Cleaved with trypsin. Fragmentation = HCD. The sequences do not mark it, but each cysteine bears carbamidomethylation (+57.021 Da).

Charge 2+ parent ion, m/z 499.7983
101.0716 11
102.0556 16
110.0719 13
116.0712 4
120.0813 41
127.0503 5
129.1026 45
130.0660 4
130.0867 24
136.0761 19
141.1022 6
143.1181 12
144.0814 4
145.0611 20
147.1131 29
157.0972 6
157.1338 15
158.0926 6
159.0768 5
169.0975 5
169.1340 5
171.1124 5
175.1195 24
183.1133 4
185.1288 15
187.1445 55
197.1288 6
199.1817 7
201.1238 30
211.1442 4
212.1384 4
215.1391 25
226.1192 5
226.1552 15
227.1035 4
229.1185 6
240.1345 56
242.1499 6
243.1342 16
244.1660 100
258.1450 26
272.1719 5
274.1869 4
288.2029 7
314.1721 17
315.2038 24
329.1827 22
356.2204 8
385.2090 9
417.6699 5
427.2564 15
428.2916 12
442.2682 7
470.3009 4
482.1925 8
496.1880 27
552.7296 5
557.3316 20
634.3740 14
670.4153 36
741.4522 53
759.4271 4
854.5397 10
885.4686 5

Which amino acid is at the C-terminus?
K, lysine.

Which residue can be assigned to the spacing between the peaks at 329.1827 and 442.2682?
The gap is 113.0855, which matches leucine or isoleucine (L/I), residue mass 113.0841.

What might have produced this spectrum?
(carb)-TLALELAPK
Est. probability: 0.99

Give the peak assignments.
{"147.1131": "y1 +K", "244.1660": "y2 +P", "315.2038": "y3 +A", "428.2916": "y4 +L", "557.3316": "y5 +E", "670.4153": "y6 +L", "741.4522": "y7 +A", "854.5397": "y8 +L", "145.0611": "b1 +(carb)-T", "258.1450": "b2 +L", "329.1827": "b3 +A", "442.2682": "b4 +L", "129.1026": "y1-H2O", "130.0867": "y1-NH3", "226.1552": "y2-H2O", "240.1345": "b2-H2O", "141.1022": "internal AP-CO", "157.1338": "internal LA-CO", "169.0975": "internal AP", "185.1288": "internal LA", "215.1391": "internal LE-CO", "243.1342": "internal LE", "314.1721": "internal ALE", "356.2204": "internal LEL", "427.2564": "internal LALE", "102.0556": "immonium E"}